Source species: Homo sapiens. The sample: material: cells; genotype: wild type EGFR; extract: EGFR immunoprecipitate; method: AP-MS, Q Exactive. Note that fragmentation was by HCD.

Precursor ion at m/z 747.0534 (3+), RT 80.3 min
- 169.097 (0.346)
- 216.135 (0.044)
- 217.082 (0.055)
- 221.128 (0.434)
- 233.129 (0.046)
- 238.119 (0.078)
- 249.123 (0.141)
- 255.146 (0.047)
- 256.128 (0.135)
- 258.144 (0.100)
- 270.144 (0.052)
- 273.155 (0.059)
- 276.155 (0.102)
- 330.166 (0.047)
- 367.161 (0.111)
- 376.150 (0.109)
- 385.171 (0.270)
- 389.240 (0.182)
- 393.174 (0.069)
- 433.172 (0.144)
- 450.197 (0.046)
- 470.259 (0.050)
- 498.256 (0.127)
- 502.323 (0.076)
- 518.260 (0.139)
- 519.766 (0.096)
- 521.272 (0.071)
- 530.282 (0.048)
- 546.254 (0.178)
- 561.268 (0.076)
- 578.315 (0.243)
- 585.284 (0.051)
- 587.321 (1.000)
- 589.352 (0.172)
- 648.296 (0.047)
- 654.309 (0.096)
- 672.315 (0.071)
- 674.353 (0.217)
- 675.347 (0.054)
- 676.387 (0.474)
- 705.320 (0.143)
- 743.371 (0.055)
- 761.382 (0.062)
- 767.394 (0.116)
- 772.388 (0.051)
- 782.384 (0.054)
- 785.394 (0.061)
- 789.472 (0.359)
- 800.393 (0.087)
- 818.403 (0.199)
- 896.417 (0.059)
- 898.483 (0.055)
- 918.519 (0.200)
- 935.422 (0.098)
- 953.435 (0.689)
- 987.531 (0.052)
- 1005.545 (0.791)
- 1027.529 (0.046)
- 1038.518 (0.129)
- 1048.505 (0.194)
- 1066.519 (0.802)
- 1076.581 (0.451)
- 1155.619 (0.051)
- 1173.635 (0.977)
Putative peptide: TFGSKPYDGIPASEISSILEK
Confidence: secure
Error: -1.6 ppm
Matched intensity: 83%
Bonds covered: 15 of 20
Protein: Epidermal growth factor receptor (EGFR, P00533)
Residues: 909-929
Organism: Homo sapiens
Measured neutral mass: 2238.138 Da
Explained peaks:
169.10: int. PA
216.14: int. SK
217.08: int. SE
221.13: a2
238.12: int. PAS-H2O
249.12: b2
255.15: int. GSK-H2O
256.13: int. PAS
258.14: y2-H2O
273.16: int. GSK
276.16: y2
330.17: int. SEI
376.15: int. PYD
385.17: int. PASE
389.24: y3
393.17: b4
433.17: int. PYDG
498.26: int. PASEI
502.32: y4
521.27: b5
530.28: y10-NH3^2
546.25: int. PYDGI
578.32: y11-H2O^2
585.28: int. PASEIS
587.32: y11^2
589.35: y5
676.39: y6
782.38: b15^2
789.47: y7
896.42: b8
918.52: y8
935.42: b9-H2O
953.44: b9
987.53: y9-H2O
1005.55: y9
1038.52: b20-NH3^2
1048.51: b10-H2O
1066.52: b10
1076.58: y10
1155.62: y11-H2O
1173.64: y11